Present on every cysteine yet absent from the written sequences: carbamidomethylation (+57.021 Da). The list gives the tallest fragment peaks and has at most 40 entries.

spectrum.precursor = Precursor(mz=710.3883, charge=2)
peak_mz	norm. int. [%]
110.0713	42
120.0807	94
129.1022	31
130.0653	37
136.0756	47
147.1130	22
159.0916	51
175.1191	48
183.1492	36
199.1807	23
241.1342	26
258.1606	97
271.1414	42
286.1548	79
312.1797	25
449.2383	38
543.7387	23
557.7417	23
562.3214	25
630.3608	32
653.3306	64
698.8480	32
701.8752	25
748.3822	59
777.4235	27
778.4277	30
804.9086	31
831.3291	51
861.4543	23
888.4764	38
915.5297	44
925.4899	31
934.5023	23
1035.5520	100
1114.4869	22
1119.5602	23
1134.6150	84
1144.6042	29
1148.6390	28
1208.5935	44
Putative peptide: WVVFNEVVQTAK (0.90)
Modifications: none; Calculated mass: 1418.7558 Da; Error: +4.4 ppm; Intensity explained: 38%; Cleavages seen: 4 of 11; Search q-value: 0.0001; Order not fixed by the main ion series: W1-V2, N5-A11
Ion assignments: 120.08 is F immonium, 129.10 is y1-H2O, 147.11 is y1, 159.09 is W immonium, 258.16 is a2, 286.15 is b2, 701.88 is p-NH3^2+, 888.48 is y8, 1035.55 is y9, 1134.62 is y10

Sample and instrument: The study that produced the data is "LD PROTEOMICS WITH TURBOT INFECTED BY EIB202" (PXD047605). The sample comes from Scophthalmus maximus. The sample: material: liver lipid droplets; time: 48 hours post-injection; treatment: PBS injection (control). Digestion of the proteins employed trypsin. The instrument was Q Exactive HF, and the fragmentation method was HCD.